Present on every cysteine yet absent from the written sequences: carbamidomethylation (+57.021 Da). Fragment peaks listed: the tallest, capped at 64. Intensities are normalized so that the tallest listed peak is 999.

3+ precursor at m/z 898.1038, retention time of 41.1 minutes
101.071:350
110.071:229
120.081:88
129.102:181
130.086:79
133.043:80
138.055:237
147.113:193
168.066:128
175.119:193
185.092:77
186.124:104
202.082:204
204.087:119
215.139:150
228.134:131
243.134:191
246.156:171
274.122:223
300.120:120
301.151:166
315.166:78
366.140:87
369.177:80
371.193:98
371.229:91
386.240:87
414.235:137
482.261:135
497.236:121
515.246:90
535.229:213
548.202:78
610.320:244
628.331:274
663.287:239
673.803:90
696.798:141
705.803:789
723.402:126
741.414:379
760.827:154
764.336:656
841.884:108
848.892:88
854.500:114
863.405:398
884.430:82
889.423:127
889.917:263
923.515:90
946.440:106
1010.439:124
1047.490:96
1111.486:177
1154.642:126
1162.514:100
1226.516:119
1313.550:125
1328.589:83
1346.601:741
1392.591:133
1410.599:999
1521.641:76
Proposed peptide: IEQGSLILSNVQPSDTM(+15.99)VTQCEAR
ID confidence: firm
Close rivals: none
Modifications: oxidation on M17
Intensity explained: 77%
Bond coverage: 18 of 23
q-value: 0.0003
Identified fragments: {"175.119": "y1", "246.156": "y2", "535.229": "y4", "663.287": "y5", "764.336": "y6", "863.405": "y7", "1010.439": "y8", "1111.486": "y9", "1226.516": "y10", "1313.550": "y11", "1410.599": "y12", "705.803": "y12^2", "243.134": "b2", "371.193": "b3", "515.246": "b5", "628.331": "b6", "741.414": "b7", "854.500": "b8", "1154.642": "b11", "946.440": "y8-64", "1047.490": "y9-64", "1162.514": "y10-64", "1346.601": "y12-64", "1392.591": "y12-18", "673.803": "y12-64^2", "696.798": "y12-18^2", "1521.641": "y13-17", "760.827": "y13-18^2", "497.236": "b5-18", "610.320": "b6-18", "723.402": "b7-18", "923.515": "b9-18", "215.139": "a2", "185.092": "internal-PS", "202.082": "internal-SN", "228.134": "internal-VQ", "300.120": "internal-PSD", "301.151": "internal-SNV", "315.166": "internal-LSN", "371.229": "internal-GSLI", "414.235": "internal-LSNV", "548.202": "internal-PSDTM(+15.99)", "101.071": "immonium Q", "133.043": "immonium C(cam)"}

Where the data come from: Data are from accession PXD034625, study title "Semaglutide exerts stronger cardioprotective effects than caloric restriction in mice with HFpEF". The sample was taken from Mus musculus. The sample: material: blood plasma. Protein cleavage by trypsin. Fragmented by HCD.